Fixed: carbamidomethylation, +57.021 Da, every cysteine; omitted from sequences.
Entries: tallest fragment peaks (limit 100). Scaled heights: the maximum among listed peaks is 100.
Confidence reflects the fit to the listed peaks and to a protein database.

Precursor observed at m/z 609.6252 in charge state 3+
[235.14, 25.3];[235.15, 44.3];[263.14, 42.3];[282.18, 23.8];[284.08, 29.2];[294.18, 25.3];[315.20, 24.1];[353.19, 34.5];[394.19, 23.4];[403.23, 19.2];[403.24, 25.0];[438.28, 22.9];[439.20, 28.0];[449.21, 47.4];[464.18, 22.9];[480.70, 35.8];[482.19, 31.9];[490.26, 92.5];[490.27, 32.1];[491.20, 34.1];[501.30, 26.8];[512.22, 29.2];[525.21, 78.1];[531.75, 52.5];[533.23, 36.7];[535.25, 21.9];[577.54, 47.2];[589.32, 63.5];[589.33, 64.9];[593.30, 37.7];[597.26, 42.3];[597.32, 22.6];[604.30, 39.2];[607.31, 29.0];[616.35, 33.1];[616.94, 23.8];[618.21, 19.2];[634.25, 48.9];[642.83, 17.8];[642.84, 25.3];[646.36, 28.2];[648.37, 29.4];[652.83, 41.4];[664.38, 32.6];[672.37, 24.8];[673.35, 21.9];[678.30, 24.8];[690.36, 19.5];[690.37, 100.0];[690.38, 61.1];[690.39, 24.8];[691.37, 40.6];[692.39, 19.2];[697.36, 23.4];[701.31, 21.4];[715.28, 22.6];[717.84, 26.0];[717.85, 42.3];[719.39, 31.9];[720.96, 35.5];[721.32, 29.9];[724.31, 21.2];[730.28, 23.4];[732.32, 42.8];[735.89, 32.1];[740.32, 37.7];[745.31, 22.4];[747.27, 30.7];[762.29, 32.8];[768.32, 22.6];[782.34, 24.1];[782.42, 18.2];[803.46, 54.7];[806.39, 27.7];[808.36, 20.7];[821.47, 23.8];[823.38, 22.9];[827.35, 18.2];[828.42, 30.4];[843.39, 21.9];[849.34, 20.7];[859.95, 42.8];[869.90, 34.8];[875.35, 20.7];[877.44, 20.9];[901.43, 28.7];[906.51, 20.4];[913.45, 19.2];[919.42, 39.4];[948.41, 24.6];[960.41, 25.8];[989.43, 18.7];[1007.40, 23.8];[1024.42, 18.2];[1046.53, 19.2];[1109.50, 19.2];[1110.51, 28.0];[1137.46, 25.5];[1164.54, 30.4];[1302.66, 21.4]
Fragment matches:
y3 +VER 403.23
y4 +S 490.26
y5 +V 589.33
y6 +T 690.38
y7 +I 803.46
y12 1302.66
b2 +VY 263.14
b4 +MM 525.21
b9 1024.42
y6-H2O 672.37
y6-NH3 673.35
y12-H2O^2 642.83
a2 235.14
Call: VYMMPDGETITVSVER, 90%
Modifications: none
Calculated mass: 1825.8590 Da
Error: -2.9 ppm
Explained intensity: 17%
Bonds covered: 7 of 15
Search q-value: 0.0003
Species: Candidatus Lokiarchaeum
Measured neutral mass: 1825.854 Da
Order not shown by the fragments: V1-Y2, P5-T9, V14-R16

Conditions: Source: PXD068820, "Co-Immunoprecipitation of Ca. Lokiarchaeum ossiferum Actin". In terms of species, the sample is from Candidatus Lokiarchaeum ossiferum. Experimental condition: material: formaldehyde-crosslinked cell lysate; treatment: anti-Lokiactin antibody pull-down; extract: immunoprecipitation, on-bead digest. Peptides were produced with trypsin as the protease. The mass spectrometer used for acquisition was timsTOF HT.